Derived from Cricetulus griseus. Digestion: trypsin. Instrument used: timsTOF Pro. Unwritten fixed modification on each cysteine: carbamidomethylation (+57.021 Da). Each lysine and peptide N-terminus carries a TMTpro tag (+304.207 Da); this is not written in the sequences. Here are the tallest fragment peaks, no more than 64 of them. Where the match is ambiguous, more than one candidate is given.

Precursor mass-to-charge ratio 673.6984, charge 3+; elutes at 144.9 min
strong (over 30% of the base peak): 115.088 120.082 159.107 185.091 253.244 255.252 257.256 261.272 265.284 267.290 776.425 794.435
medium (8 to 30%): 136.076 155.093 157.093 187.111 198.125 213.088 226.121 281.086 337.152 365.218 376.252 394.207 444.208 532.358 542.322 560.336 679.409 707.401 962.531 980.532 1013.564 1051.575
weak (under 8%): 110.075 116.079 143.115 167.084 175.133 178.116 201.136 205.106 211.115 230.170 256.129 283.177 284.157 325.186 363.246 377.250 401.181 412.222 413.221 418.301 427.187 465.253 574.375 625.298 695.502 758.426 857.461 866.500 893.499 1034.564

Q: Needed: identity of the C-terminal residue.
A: Asparagine, N.

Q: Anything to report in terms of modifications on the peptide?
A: Modifications to report: none.

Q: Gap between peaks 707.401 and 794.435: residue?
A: Gap of 87.034 observed, consistent with residue mass 87.032 for serine (S).

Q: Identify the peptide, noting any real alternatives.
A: APSFSVSAPQVSIPDVN (99%)

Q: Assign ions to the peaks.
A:
120.08: immonium F
256.13: internal SAP
325.19: internal PQV
376.25: b1
427.19: y4-NH3
444.21: y4
542.32: b3-H2O
560.34: b3
679.41: a4
707.40: b4
776.43: b5-H2O
794.44: b5
893.50: b6
962.53: b7-H2O
980.53: b7
1051.58: b8